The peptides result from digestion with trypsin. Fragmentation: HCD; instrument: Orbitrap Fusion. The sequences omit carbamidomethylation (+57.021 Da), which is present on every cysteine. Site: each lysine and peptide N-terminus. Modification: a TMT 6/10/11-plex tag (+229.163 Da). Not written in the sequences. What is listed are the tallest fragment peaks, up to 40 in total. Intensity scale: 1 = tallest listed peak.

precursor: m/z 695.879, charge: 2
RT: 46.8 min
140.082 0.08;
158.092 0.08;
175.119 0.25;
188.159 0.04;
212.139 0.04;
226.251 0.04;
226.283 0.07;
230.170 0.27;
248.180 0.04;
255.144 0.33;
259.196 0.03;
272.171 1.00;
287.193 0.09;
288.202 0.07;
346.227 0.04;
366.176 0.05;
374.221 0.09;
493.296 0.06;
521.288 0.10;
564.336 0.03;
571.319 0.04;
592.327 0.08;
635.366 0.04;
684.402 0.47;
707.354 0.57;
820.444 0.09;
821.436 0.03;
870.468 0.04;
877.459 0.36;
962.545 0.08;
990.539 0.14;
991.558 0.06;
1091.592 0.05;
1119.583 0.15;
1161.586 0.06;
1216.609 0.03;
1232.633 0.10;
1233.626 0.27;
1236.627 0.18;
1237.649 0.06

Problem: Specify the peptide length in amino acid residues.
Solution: It has 11 residues.

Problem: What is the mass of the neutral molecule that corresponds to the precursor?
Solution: 1389.743 Da, where the mass equals 2 times (m/z − 1.00728).

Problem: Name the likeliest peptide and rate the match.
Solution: GSFADLGLEPR
ID confidence: secure, 99%

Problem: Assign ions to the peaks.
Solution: 175.119 y1, 272.171 y2, 571.319 y5, 684.402 y6, 870.468 y8, 287.193 b1, 374.221 b2, 521.288 b3, 592.327 b4, 707.354 b5, 820.444 b6, 877.459 b7, 990.539 b8, 1119.583 b9, 158.092 y1-17, 255.144 y2-17, 259.196 a1, 346.227 a2, 493.296 a3, 564.336 a4, 962.545 a8, 1091.592 a9, 230.170 intact tag